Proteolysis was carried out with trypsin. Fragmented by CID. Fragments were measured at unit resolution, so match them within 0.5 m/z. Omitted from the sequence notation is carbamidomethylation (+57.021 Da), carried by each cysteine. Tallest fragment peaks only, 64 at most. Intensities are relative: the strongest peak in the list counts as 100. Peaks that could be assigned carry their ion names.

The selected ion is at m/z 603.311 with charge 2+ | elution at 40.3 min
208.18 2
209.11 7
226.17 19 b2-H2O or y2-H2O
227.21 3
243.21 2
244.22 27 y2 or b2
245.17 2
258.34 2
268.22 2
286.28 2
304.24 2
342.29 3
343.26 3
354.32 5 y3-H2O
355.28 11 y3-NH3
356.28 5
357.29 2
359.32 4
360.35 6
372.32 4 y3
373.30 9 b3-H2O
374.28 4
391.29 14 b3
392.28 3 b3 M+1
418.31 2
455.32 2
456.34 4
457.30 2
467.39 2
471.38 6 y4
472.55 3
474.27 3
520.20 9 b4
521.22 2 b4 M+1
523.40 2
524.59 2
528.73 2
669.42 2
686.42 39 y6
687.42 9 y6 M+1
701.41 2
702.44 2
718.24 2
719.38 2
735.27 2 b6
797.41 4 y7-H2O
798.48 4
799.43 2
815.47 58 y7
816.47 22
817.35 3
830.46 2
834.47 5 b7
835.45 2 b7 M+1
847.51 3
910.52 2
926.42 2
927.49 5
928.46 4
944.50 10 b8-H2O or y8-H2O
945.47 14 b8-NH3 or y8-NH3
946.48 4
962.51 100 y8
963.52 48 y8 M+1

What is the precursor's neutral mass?
Multiplying (m/z − 1.00728) by 2 gives a neutral mass of 1204.607 Da.

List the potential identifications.
* DKFETNVQPK 99%

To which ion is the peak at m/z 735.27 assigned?
m/z 735.27 is identified as b6, representing the first 6 residues (DKFETN), charge 1+.